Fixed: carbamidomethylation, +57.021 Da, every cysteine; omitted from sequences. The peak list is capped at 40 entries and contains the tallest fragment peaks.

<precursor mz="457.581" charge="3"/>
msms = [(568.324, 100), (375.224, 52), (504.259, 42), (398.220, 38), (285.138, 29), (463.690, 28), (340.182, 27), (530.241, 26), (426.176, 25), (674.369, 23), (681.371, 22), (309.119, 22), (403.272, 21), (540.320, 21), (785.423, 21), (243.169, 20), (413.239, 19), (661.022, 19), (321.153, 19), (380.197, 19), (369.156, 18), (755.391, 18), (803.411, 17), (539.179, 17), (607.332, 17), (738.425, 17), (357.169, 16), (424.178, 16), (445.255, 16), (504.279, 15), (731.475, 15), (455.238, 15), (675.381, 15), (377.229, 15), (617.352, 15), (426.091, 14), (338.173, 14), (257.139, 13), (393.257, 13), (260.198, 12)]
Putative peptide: FHIGLEGIEDLK, 99%
Mods: none
Formula: C63H99N15O19
Theoretical neutral mass: 1369.7242 Da
Explained intensity: 47%
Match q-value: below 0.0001
Protein: Cystathionine beta-lyase (CCNA_01491, A0A0H3C825)
Residues: 360-371
Protein's organism: Caulobacter vibrioides
Neutral mass: 1369.721 Da
Matched peaks:
| m/z | ion |
|---|---|
| 243.169 | y2-NH3 |
| 257.139 | a2 |
| 260.198 | y2 |
| 285.138 | b2 |
| 340.182 | b6-H2O 2+ |
| 375.224 | y3 |
| 398.220 | b3 |
| 413.239 | int(IGLE) |
| 455.238 | b4 |
| 504.259 | y4 |
| 568.324 | b5 |
| 617.352 | y5 |
| 674.369 | y6 |
| 803.411 | y7 |

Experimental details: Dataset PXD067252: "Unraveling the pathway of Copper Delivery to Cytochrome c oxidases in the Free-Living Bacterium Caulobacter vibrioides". Organism(s): Caulobacter vibrioides NA1000. Sample details: strain: NA1000; material: whole cells. Protease used: trypsin. The mass spectrometer was timsTOF Pro.